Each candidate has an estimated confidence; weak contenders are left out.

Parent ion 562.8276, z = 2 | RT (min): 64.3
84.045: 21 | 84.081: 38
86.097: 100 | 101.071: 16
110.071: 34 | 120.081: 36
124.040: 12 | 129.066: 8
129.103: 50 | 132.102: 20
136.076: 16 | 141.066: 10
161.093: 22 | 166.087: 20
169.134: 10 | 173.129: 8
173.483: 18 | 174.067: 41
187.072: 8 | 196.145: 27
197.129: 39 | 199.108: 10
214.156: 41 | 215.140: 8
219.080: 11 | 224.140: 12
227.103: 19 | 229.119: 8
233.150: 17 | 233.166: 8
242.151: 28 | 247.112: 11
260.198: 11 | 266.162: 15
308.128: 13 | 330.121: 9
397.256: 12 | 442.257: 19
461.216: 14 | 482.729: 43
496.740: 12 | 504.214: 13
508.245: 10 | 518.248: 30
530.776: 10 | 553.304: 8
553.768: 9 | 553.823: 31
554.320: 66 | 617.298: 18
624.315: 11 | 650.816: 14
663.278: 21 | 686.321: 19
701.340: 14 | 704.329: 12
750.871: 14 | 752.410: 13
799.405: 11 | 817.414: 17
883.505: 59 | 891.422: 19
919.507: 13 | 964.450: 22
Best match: QLPELFHKI, 0.98
Mods: none
Elemental formula: C54H85N13O13
Mass error: +1.5 ppm
Share of listed intensity explained: 43%
From protein: Voltage-gated potassium channel subunit beta-2 (KCNAB2, Q13303)
Protein's organism: Homo sapiens
Measured neutral mass: 1123.641 Da
Order not shown by the fragments: Q1-L2, P3-F6
Assignments: 132.10 (y1), 260.20 (y2), 397.26 (y3), 883.51 (y7), 442.26 (y7^2), 242.15 (b2), 224.14 (b2-18), 101.07 (a1), 214.16 (a2), 553.82 (prec-18^2), 554.32 (prec-17^2), 624.32 (int PELFH), 752.41 (int PELFHK), 84.05 (imm(E-18)), 84.08 (imm(K-17)), 86.10 (imm(L/I)), 110.07 (imm(H)), 120.08 (imm(F))

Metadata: The material is from Homo sapiens. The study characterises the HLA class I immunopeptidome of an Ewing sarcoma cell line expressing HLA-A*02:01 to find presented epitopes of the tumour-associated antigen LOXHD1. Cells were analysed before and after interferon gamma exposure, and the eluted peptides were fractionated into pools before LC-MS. Conditions of this sample: run type: fraction series; strain: SK-N-MC expressing HLA-A*02:01; material: cells; health: Ewing sarcoma; treatment: interferon gamma; dose: 100 IU/mL; time: 24 h; extract: HLA class I peptides (bb7.2 immunoprecipitation); fraction: 6. Measurement was carried out with no protease digestion. Fragmentation: HCD; instrument: Orbitrap Fusion.